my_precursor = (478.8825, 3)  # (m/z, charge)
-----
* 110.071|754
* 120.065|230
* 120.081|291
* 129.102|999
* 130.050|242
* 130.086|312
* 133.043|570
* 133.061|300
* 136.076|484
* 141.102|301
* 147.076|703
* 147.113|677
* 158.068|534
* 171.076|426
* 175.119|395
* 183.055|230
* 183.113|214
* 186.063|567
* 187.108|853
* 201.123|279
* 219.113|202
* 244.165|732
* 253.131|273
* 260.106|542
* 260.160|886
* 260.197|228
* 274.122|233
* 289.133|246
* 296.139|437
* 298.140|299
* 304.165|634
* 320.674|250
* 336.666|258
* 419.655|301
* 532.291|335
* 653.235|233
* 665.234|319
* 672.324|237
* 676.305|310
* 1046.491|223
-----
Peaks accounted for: 147.113 [y1 +K], 244.165 [y2 +P], 532.291 [y4 +C[Carbamidomethyl]K], 1046.491 [y9], 129.102 [y1-H2O], 130.086 [y1-NH3], 201.123 [a2], 133.043 [imm. C(cam)]
Sequences that fit:
  LDC[Carbamidomethyl]GEDNVC[Carbamidomethyl]KPK, 85%
Chemical formula: C57H95N17O22S2
Calculated monoisotopic mass: 1433.6279 Da
Mass error: -1.6 ppm
Matched intensity: 25%
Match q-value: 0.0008
Precursor neutral mass: 1433.626 Da
Specificity: one end was not made by the enzyme
Residues the ladder does not order: L1-C3, G4-V8, C9-K10

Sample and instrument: Sampled organism(s): Bos taurus. Conditions of this sample: material: rod outer segment membranes. Protease for the digest: trypsin. The measurements used Orbitrap Exploris 480 as the mass spectrometer and HCD for fragmentation.